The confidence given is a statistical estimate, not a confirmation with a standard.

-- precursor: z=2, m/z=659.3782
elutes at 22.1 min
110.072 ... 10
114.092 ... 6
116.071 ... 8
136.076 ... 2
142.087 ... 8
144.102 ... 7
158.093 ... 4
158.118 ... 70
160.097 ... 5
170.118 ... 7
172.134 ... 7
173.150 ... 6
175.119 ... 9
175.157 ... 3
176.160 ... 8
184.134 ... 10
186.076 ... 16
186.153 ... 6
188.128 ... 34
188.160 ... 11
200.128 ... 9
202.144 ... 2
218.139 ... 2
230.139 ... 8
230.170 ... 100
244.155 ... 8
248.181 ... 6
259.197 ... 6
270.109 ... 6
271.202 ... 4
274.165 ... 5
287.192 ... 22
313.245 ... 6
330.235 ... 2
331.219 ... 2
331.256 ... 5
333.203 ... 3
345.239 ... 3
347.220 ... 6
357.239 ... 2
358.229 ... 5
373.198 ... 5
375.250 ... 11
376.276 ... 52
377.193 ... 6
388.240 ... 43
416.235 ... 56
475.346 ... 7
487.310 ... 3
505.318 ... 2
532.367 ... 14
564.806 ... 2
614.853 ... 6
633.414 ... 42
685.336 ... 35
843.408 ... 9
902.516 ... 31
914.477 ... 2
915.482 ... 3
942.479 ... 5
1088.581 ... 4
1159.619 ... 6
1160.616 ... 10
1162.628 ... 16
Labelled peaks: 230.17: cleaved tag, 259.20: a1, 270.11: internal PGD, 287.19: b1, 376.28: y1, 388.24: a2, 416.24: b2, 475.35: y2, 532.37: y3, 633.41: y4, 685.34: b5, 843.41: b7, 902.52: y7, 914.48: a8, 915.48: a8 isotope, 942.48: b8
Match: (+229.16)-GEPGDTGVK(+229.16)
Match probability: 0.99
Alternatives: n/a
Elemental formula: C51[13C]8H98N12[15N]2O19 | Error: +5.8 ppm | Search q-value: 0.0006 | Source protein: Collagen alpha-1(I) chain (Col1a1, P11087) | Precursor neutral mass: 1316.742 Da | Stretches of unproven order: P3-D5

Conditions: Sampled organism(s): Mus musculus. Sample details: strain: C57BL/6 background; material: tibialis anterior muscle; health: mixed: healthy and Duchenne muscular dystrophy models; time: 80 weeks of age; multiplexed genotypes: wild type, mdx, mdx52 (3 mice each); fraction: IEF fraction 46. The proteins had been digested by trypsin. Instrument used: Q Exactive. Fragmentation used: HCD.